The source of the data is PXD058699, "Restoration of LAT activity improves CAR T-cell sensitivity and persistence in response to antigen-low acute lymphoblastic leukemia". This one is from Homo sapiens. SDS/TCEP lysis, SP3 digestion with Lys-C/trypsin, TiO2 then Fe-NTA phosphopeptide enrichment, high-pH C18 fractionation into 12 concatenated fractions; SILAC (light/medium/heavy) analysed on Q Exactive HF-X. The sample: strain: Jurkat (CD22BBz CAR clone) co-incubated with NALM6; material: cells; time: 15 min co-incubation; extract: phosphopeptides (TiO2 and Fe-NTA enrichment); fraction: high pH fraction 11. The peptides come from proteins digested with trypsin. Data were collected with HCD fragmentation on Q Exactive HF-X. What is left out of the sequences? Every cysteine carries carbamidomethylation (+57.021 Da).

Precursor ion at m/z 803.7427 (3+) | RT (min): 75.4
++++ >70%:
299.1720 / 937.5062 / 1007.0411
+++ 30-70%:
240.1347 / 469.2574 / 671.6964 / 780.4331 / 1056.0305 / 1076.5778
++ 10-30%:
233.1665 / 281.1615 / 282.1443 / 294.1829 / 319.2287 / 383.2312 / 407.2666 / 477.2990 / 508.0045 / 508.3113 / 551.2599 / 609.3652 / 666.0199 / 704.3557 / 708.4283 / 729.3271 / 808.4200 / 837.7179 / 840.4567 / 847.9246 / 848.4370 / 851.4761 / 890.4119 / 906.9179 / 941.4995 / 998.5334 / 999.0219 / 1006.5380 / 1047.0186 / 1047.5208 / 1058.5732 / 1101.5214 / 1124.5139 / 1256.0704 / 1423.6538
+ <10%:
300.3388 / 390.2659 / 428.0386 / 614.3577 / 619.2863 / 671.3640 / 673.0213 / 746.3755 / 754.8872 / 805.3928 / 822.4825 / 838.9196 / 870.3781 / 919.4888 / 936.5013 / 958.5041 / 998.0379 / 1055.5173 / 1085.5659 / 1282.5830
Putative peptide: NALPPVLTTVNGQS[+79.9663]PPEHSAPAK[+4.0251] - 85%
PTMs: phosphorylation on S14 and a SILAC label on K23; Molecular formula: C102H162[2H]4N29O36P; Matched intensity: 50%; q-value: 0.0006; From protein: La-related protein 1 (LARP1, Q6PKG0); Protein's organism: Homo sapiens; Measured neutral mass: 2408.206 Da
Annotation: APA internal 240.1347, b3-H2O 281.1615, b3-NH3 282.1443, PPV internal 294.1829, b3 299.1720, y3 319.2287, y4 390.2659, LPPV internal 407.2666, y9 2+ 469.2574, y5 477.2990, PPVLT internal 508.3113, PPVLTT internal 609.3652, y6 614.3577, PPEHSA internal 619.2863, y20 3+ 704.3557, y8 840.4567, y9-H2O 919.4888, y9 937.5062, y20-H3PO4 2+ 1007.0411, y20-H2O 2+ 1047.0186, y20-NH3 2+ 1047.5208, y20 2+ 1056.0305